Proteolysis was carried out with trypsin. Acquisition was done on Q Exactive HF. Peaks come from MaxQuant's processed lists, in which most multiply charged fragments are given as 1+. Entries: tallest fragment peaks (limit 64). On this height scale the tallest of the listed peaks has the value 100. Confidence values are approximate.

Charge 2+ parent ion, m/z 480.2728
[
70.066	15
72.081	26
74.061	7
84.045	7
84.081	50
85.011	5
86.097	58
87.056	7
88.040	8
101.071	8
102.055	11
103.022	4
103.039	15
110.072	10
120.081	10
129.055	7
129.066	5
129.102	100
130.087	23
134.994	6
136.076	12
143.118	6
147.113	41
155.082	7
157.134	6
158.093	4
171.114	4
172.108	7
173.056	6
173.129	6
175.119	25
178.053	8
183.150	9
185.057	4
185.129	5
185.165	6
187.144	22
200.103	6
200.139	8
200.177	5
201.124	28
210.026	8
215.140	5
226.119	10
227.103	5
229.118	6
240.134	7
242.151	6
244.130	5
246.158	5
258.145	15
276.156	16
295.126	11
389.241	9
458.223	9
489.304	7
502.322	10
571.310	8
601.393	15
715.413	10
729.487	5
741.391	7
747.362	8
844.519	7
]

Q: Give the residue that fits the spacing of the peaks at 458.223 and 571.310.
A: A difference of 113.087 is observed; it matches leucine or isoleucine (L/I), residue mass 113.084.

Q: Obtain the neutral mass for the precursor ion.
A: Multiplying (m/z − 1.00728) by 2 gives a neutral mass of 958.531 Da.

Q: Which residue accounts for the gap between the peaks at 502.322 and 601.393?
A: The residue mass of valine (V) is 99.068, which matches the gap of 99.071.

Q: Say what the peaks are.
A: 147.113 y1 +K; 276.156 y2 +E; 389.241 y3 +I; 502.322 y4 +I; 601.393 y5 +V; 729.487 y6 +K; 844.519 y7 +D; 458.223 b4; 571.310 b5 +I; 129.102 y1-18; 130.087 y1-17; 258.145 y2-18; 88.040 a1; 72.081 imm. V; 84.045 imm. E-18; 84.081 imm. K-17; 86.097 imm. L/I; 102.055 imm. E

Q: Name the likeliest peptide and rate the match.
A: DDKVIIEK
Confidence: 99%

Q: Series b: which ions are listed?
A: b4 and b5.

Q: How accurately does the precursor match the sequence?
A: Calculation gives m/z 480.2740, hence an error of -2.6 ppm.